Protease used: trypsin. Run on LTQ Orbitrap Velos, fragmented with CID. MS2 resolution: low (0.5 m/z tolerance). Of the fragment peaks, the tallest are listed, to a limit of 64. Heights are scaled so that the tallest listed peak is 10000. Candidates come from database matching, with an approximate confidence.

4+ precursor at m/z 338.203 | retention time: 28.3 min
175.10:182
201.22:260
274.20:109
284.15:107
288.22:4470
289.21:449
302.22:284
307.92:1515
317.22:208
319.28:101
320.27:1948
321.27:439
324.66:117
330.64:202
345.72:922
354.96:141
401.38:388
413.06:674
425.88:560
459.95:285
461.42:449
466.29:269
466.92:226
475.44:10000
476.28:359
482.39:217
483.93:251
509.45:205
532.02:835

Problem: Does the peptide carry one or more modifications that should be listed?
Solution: No, there is none to report.

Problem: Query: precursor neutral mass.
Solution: By the relation M = (m/z − 1.00728) × 4, M is 1348.783 Da.

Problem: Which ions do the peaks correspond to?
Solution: y2 +IR (288.22) | y3 +I (401.38) | b7²⁺ (425.88) | b8²⁺ +V (475.44) | b9²⁺ +I (532.02) | y4-H2O (482.39)

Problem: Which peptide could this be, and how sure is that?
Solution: INDKHIEVIIR
How sure: 98%